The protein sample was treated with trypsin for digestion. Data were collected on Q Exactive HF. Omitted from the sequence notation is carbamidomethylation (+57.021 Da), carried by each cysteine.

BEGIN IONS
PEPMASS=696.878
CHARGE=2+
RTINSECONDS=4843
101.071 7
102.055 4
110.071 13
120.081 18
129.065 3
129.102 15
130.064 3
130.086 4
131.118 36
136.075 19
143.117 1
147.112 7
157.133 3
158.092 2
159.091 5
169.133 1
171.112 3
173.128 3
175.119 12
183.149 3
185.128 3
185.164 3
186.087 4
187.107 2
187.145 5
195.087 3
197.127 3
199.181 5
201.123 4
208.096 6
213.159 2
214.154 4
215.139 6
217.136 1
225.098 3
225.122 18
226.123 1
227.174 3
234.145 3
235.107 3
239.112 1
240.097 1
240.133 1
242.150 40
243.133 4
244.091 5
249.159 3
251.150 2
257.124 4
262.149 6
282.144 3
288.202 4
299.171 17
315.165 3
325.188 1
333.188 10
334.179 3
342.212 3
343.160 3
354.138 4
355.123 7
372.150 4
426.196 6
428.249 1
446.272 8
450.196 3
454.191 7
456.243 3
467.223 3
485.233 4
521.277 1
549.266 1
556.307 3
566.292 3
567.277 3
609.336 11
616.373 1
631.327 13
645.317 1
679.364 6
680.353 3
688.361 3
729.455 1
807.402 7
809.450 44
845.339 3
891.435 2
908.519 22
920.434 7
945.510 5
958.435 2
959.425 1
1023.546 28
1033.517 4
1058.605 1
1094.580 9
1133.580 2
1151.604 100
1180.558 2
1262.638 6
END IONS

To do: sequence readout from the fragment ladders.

The precursor sits at m/z 696.878 with charge 2+, so the neutral mass is 1391.741 Da.

The y ladder begins at 19.018 (water plus a proton) and is read from the C-terminus:
y1 175.119: +156.101 = R
y2 262.149: +87.030 = S
y3 333.188: +71.039 = A
y4 446.272: +113.084 = L/I
y5 609.336: +163.064 = Y
y7 809.450: +200.114 = a mass that would fit L/I + S, or T + V
y8 908.519: +99.069 = V
y9 1023.546: +115.027 = D
y10 1094.580: +71.034 = A
y11 1151.604: +57.024 = G
Gap from the last y ion to MH+: 241.14 = a mass that would fit L/I + Q

b series, read from the N-terminus, beginning at a proton (1.007):
b2 242.150: +241.143 = a mass that would fit L/I + Q
b3 299.171: +57.021 = G
b? 485.233: +186.062 = a mass that would fit W, or A + D, or E + G

From these steps alone: <gap 241.143>GADV<gap 200.114>YLASR. Mass does not tell L from I, so L stands for either.

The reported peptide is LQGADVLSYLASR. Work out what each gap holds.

The gap of 241.143 is LQ, calculated 241.143.
The gap of 200.114 is LS, calculated 200.116.
Its calculated mass is 1391.741 Da, and the precursor gives 1391.741.

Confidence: 99%
Peak annotations:
175.119: y1+
262.149: y2+
333.188: y3+
446.272: y4+
609.336: y5+
809.450: y7+
908.519: y8+
1023.546: y9+
1094.580: y10+
1151.604: y11+
242.150: b2+
299.171: b3+
485.233: b5+
158.092: y1-NH3+
1262.638: y12-NH3+
631.327: y12-H2O++
225.122: b2-NH3+
282.144: b3-NH3+
467.223: b5-H2O+
566.292: b6-H2O+
567.277: b6-NH3+
214.154: a2+
688.361: prec-NH3++
129.065: int GA
157.133: int LA-CO
173.128: int LS-CO
185.128: int LA
185.164: int VL-CO
186.087: int QG
201.123: int LS
213.159: int VL
244.091: int GAD
257.124: int QGA
343.160: int GADV
372.150: int QGAD
101.071: Q immonium
136.075: Y immonium
226.123: b2-NH3+ isotope